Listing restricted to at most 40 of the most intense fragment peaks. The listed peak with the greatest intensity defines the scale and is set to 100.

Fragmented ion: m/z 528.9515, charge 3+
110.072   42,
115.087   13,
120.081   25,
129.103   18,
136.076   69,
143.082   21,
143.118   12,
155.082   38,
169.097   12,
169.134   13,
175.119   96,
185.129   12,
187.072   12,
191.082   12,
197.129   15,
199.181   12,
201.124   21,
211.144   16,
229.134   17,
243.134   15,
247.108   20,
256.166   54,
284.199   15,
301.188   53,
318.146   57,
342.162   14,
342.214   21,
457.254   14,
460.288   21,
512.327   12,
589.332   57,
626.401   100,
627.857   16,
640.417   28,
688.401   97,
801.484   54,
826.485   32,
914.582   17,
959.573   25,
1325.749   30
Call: MGSLEIQGEGPLVVR (confidence 0.60)
Fragment ions:
y1: 175.119
y6: 640.417
y8: 826.485

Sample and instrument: Species of origin: Streptomyces rimosus subsp. rimosus. Sample details: material: cells. Digestion of the proteins employed trypsin. Instrument: Q Exactive HF. Fragment peaks have been charge-reduced to 1+ wherever their charge could be determined.